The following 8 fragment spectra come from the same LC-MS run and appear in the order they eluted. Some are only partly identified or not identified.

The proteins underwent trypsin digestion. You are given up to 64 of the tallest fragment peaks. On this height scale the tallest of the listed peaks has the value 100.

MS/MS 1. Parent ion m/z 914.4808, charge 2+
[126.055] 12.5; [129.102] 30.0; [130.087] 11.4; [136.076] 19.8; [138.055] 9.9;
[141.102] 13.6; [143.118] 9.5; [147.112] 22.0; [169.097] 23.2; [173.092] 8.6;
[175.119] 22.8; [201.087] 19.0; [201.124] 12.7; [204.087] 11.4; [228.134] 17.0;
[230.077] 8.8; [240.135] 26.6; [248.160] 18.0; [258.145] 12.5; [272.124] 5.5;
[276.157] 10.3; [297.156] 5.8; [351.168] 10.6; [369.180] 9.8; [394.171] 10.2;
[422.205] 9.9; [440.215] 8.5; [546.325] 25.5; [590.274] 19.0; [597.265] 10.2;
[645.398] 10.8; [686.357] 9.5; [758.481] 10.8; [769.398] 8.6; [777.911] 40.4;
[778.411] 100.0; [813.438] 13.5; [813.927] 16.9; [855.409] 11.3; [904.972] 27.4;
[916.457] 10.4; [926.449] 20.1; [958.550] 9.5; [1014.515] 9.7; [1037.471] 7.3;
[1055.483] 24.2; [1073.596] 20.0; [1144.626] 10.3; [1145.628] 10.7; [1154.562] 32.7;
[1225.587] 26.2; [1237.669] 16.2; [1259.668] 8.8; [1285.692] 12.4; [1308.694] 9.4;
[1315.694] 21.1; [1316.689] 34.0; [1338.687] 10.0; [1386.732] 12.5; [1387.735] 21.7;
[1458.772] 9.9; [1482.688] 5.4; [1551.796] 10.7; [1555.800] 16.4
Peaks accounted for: 147.112: y1 +K; 248.160: y2 +T; 546.325: y5 +ANI; 645.398: y6 +V; 758.481: y7 +L; 958.550: y9 +AE; 1073.596: y10 +D; 1144.626: y11 +A; 1315.694: y13 +GN; 1386.732: y14 +A; 777.911: y16^2+ +PA; 813.438: y17^2+ +A; 201.087: b2 +EA; 272.124: b3 +A; 369.180: b4 +P; 440.215: b5 +A; 129.102: y1-H2O; 130.087: y1-NH3; 769.398: y16-NH3^2+; 351.168: b4-H2O; 422.205: b5-H2O; 173.092: a2; 904.972: prec-NH3^2+; 240.135: int AAP; 297.156: int PAAG; 778.411: y16^2+ isotope; 1145.628: y11 isotope; 1316.689: y13 isotope; 1387.735: y14 isotope
Likeliest peptide: EAAPAAGNADAELVANITK via the M+2 peak (probable)
Theoretical neutral mass: 1824.9218 Da | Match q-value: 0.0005 | Order taken from the database: E1-A2, G7-N8, A11-E12, A15-I17

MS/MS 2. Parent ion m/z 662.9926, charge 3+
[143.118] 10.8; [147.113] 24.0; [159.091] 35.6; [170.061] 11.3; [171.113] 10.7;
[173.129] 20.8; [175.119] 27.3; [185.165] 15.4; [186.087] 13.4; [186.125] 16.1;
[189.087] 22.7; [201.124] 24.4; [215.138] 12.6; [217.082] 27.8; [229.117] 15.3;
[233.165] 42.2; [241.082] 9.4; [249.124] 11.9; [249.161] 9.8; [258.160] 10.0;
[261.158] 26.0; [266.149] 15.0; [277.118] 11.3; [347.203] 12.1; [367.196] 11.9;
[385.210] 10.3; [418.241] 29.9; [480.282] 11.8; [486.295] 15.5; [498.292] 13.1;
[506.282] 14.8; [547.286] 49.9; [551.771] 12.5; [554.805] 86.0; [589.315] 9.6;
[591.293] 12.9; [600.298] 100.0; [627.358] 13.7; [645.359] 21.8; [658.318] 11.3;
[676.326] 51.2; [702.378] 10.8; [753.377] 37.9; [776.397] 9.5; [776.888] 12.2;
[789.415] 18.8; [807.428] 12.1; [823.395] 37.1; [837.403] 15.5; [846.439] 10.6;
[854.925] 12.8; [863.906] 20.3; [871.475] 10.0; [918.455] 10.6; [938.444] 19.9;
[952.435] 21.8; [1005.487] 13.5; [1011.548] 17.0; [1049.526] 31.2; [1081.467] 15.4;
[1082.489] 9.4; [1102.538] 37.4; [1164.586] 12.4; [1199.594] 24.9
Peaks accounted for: -
Likeliest peptide: unassigned

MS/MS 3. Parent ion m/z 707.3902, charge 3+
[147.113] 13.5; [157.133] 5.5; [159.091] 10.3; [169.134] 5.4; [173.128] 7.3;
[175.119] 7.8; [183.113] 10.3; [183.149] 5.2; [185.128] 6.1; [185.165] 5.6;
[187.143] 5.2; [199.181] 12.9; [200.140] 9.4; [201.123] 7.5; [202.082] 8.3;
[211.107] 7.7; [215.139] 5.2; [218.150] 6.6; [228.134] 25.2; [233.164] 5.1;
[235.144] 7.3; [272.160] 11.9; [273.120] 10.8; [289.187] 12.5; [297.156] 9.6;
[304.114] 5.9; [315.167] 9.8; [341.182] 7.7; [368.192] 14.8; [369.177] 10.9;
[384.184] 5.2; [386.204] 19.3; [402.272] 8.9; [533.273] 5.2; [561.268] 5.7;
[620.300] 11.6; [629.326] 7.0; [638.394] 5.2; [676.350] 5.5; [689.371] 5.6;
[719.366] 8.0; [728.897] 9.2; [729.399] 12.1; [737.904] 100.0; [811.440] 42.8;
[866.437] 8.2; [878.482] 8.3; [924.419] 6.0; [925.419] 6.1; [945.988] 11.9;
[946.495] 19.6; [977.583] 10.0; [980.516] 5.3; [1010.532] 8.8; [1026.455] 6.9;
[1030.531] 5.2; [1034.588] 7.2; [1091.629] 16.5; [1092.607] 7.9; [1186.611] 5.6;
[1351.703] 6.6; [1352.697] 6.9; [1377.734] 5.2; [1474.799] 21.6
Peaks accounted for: 147.113: y1 +K; 218.150: y2 +A; 289.187: y3 +A; 402.272: y4 +I; 638.394: y6 +HV; 977.583: y9 +PLE; 1034.588: y10 +G; 1091.629: y11 +G; 228.134: b2 +LN; 315.167: b3 +S; 386.204: b4 +A; 729.399: b7 +VFP; 1352.697: b14; 201.123: y2-NH3; 272.160: y3-NH3; 211.107: b2-NH3; 297.156: b3-H2O; 368.192: b4-H2O; 369.177: b4-NH3; 1010.532: b10-H2O; 200.140: a2; 273.120: int NSA
Likeliest peptide: LNSAVFPGLQ(+0.98)GGPLEHVIAAK via the M+1 peak (favoured); or LNSAVFPGLQGGPLEHVIAAK via the M+2 peak (outside chance)

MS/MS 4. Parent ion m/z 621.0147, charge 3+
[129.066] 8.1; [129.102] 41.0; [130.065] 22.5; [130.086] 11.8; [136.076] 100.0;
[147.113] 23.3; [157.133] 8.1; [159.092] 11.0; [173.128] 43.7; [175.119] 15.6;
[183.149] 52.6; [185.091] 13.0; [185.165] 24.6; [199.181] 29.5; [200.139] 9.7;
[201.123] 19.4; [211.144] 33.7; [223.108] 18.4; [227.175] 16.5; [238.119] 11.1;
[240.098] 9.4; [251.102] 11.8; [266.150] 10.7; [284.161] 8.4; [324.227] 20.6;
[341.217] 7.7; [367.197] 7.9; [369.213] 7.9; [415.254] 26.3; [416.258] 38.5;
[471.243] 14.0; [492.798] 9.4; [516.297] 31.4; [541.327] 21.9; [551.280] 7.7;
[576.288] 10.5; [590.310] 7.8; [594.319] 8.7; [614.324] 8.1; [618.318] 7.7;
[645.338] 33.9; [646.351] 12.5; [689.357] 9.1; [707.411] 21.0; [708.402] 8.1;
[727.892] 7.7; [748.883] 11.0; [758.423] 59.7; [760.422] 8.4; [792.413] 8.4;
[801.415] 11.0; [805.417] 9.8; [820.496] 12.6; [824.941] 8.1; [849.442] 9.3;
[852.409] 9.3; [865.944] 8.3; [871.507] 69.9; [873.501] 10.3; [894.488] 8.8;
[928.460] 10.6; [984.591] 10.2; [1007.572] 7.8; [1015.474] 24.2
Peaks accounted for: 147.113: y1 +K; 367.197: y3 +GY; 594.319: y5 +NI; 707.411: y6 +L; 820.496: y7 +I; 824.941: y14^2+; 928.460: b8; 129.102: y1-H2O; 130.086: y1-NH3; 645.338: y11-NH3^2+; 758.423: y13-H2O^2+; 185.165: a2; 341.217: int ILN; 471.243: int DEII; 136.076: imm. Y
Likeliest peptide: VIDVKEDEIILNIGYK (probable)
Theoretical neutral mass: 1860.0244 Da | Mass error: -1.2 ppm | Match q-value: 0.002 | Order taken from the database: V1-I2, D3-E8, N12-I13, G14-Y15

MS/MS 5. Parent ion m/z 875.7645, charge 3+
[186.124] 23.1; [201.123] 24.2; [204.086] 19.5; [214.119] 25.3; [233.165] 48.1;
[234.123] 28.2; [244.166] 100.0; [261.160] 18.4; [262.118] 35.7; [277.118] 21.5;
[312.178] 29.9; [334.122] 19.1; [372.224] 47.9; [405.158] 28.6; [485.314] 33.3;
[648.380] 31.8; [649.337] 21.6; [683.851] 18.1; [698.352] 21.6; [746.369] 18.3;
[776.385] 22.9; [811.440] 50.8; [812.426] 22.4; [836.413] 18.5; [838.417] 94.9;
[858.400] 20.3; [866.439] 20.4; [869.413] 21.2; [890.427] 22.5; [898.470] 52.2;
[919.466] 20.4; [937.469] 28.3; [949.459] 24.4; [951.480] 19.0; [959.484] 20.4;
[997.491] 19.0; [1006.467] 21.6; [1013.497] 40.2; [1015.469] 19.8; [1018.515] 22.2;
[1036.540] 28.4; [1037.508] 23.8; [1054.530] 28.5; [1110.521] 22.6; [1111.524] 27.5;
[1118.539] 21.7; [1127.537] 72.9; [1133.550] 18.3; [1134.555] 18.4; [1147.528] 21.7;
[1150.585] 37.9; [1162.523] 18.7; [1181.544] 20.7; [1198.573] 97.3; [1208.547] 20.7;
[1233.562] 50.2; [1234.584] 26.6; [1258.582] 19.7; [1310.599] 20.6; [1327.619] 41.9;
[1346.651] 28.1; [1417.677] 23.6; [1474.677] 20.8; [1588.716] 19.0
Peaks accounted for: 312.178: y2 +HR; 838.417: y8; 951.480: y9 +I; 1111.524: y10 +C(+57.02); 1258.582: y11 +F; 1234.584: y25^2+; 698.352: b8; 811.440: b9 +I; 997.491: b11 +GE; 1054.530: b12 +G; 683.851: b15^2+ +LQA; 234.123: b5-H2O^2+; 1037.508: b12-NH3; 1150.585: b13-NH3; 869.413: prec-H2O^3+; 214.119: int AAA
Likeliest peptide: RAADAAAAIGEGLQAFC(+57.02)IPGSVADHR via the M+1 peak (favoured); or RAADAAAAIGEGLQ(+0.98)AFC(+57.02)IPGSVADHR (outside chance)

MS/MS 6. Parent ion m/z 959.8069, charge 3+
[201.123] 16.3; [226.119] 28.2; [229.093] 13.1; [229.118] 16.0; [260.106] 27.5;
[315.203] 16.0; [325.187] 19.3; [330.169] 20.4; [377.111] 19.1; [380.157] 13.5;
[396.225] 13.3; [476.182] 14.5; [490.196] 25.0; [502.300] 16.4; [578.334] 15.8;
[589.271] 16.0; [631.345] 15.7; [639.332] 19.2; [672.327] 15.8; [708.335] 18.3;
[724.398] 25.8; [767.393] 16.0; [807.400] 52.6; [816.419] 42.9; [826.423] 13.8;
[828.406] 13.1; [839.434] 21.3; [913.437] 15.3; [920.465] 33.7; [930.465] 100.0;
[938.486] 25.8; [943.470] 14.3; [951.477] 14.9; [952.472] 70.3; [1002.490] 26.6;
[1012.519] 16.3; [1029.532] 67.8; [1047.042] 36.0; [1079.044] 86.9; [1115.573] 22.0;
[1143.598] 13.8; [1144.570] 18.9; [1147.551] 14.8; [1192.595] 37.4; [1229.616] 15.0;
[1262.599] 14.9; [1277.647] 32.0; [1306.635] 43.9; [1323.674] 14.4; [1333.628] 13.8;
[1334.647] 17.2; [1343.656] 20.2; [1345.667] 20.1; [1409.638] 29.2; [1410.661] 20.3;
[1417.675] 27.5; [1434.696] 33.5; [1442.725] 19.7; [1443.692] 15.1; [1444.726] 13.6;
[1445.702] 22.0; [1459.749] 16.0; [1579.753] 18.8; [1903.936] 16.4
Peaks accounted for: 315.203: y3 +PAK; 828.406: y7; 1147.551: y10 +TAF; 1262.599: y11 +D; 1409.638: y12 +F; 1579.753: y14 +AV; 1903.936: y17 +PQV; 952.472: y17^2+; 1079.044: y20^2+ +PGV; 1144.570: y21^2+ +M; 260.106: b2 +VC(+57.02); 476.182: b4 +SE; 589.271: b5 +L; 201.123: y2-NH3; 1444.726: y13-CH4SO; 943.470: y17-H2O^2+; 1047.042: y20-CH4SO^2+; 1192.595: y22-NH3^2+; 325.187: int VPQ; 330.169: int SEL; 377.111: int C(+57.02)SE; 396.225: int PQVA; 490.196: int C(+57.02)SEL; 578.334: int PGVPQV
Likeliest peptide: VC(+57.02)SELMPGVPQVAVFDTAFHQTM(+15.99)PAK via the M+1 peak (probable)
Theoretical neutral mass: 2875.3707 Da | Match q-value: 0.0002 | Order taken from the database: V1-C2, S3-E4, P7-V9, P10-V12, A13-V14, T17-F19, H20-M23, P24-K26

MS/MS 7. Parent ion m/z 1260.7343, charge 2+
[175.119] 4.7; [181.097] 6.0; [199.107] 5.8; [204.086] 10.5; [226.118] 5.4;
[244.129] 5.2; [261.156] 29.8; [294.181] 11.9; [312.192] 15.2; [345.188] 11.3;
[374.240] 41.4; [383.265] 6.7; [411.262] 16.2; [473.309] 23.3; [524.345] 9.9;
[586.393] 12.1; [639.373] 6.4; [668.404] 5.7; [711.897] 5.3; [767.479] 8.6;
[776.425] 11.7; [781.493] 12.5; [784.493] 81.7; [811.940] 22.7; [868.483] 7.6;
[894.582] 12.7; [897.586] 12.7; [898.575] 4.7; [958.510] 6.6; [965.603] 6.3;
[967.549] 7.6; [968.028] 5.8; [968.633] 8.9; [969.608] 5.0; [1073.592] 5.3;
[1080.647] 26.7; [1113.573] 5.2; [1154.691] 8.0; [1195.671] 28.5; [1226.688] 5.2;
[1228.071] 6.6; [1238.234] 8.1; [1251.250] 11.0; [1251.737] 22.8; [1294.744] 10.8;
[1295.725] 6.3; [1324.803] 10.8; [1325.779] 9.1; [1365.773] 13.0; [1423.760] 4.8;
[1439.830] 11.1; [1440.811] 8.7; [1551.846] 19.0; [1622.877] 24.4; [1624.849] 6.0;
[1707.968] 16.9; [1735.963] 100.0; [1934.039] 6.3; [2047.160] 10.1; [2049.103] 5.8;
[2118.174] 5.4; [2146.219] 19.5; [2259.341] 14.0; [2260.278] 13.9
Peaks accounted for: 261.156: y2 +NK; 374.240: y3 +L; 473.309: y4 +V; 586.393: y5 +L; 784.493: y7 +PT; 897.586: y8 +L; 1154.691: y11 +GEA; 1324.803: y13 +VA; 1439.830: y14 +D; 345.188: b3 +TSR; 668.404: b6 +PLL; 781.493: b7 +I; 894.582: b8 +I; 965.603: b9 +A; 1080.647: b10 +D; 1195.671: b11 +D; 1294.744: b12 +V; 1365.773: b13 +A; 711.897: b14^2+ +G; 1551.846: b15 +E; 776.425: b15^2+; 1622.877: b16 +A; 811.940: b16^2+; 1735.963: b17 +L; 868.483: b17^2+; 1934.039: b19 +PT; 967.549: b19^2+; 2047.160: b20 +L; 2146.219: b21 +V; 1073.592: b21^2+; 244.129: y2-NH3; 767.479: y7-NH3; 958.510: b19-H2O^2+; 1707.968: a17; 1251.737: prec-NH3^2+; 181.097: int PT-H2O; 199.107: int PT; 294.181: int LPT-H2O; 312.192: int LPT; 411.262: int PTLV; 524.345: int PTLVL
Likeliest peptide: TSRPLLIIADDVAGEALPTLVLNK via the M+1 peak (secure)
Theoretical neutral mass: 2518.4370 Da | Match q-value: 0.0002 | Order taken from the database: T1-R3, P4-L6, P18-T19, N23-K24

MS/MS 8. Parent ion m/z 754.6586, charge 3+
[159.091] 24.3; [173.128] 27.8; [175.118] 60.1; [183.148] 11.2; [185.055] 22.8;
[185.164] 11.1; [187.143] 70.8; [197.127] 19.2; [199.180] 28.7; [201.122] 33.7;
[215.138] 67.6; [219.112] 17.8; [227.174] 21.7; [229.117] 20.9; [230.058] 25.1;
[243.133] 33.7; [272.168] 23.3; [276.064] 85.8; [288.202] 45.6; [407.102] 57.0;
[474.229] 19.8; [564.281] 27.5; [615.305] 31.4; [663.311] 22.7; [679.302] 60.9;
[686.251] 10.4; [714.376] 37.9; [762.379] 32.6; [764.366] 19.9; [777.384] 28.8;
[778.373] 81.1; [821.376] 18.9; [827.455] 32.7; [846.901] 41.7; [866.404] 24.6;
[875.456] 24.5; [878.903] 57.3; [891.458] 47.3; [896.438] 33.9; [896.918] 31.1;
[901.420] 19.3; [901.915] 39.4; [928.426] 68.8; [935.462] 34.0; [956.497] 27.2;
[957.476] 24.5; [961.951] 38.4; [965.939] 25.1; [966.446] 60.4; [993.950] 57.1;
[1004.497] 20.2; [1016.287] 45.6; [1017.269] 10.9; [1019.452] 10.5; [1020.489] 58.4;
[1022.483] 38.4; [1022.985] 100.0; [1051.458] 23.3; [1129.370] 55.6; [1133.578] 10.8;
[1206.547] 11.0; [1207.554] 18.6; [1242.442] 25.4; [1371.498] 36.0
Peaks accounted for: 175.118: y1 +R; 679.302: y5; 778.373: y6 +V; 891.458: y7 +L; 1020.489: y8 +E; 1133.578: y9 +L; 821.376: y13^2+; 878.903: y14^2+ +D; 928.426: y15^2+ +V; 993.950: y16^2+ +M; 1051.458: y17^2+ +D; 276.064: b2 +C(+57.02)D; 407.102: b3 +M; 1016.287: b8; 1129.370: b9 +L; 1242.442: b10 +L; 1371.498: b11 +E; 615.305: y5-CH4SO; 714.376: y6-CH4SO; 827.455: y7-CH4SO; 956.497: y8-CH4SO; 961.951: y16-CH4SO^2+
Likeliest peptide: C(+57.02)DMVDDEELLELVEM(+15.99)EVR with a sodium ion in place of a proton (+21.982 Da); the site is not settled (probable)